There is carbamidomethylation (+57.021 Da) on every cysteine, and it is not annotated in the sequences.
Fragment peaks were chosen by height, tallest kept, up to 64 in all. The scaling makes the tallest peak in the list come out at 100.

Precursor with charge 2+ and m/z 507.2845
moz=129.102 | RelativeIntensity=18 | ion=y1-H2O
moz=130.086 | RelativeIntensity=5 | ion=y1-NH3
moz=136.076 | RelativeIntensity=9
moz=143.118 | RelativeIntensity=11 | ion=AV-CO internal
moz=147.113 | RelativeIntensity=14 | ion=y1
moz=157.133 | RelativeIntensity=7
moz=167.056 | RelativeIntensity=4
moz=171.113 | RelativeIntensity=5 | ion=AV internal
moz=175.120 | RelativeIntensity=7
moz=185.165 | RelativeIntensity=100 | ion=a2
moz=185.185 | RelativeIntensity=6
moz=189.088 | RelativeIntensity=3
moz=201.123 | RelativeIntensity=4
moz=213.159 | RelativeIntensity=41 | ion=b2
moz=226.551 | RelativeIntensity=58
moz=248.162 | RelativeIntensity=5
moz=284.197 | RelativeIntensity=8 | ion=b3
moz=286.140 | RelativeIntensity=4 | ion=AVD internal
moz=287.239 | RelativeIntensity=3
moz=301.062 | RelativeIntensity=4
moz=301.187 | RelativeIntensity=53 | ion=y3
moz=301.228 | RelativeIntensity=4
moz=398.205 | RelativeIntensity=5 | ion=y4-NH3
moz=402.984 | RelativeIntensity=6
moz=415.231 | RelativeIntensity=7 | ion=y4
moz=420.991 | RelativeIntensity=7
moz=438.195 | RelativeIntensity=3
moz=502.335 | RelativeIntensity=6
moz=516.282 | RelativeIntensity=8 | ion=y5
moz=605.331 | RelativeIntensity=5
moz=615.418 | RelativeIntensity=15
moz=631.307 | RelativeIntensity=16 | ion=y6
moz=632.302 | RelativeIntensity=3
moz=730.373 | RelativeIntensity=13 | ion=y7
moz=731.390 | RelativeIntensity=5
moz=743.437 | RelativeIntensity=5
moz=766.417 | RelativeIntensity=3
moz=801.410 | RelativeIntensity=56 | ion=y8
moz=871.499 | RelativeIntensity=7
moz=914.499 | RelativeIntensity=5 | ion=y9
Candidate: VIAVDTNPGK
P(correct): 99%
Competing matches: n/a
Molecular formula: C44H76N12O15; Calculated monoisotopic mass: 1012.5553 Da; Precursor error: -0.9 ppm; Explained intensity: 67%; Observed mass: 1012.554 Da

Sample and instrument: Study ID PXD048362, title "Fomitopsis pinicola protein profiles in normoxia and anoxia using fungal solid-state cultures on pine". Taxonomy: Fomitopsis pinicola. The digest was prepared with trypsin. Measured on Orbitrap Exploris 480.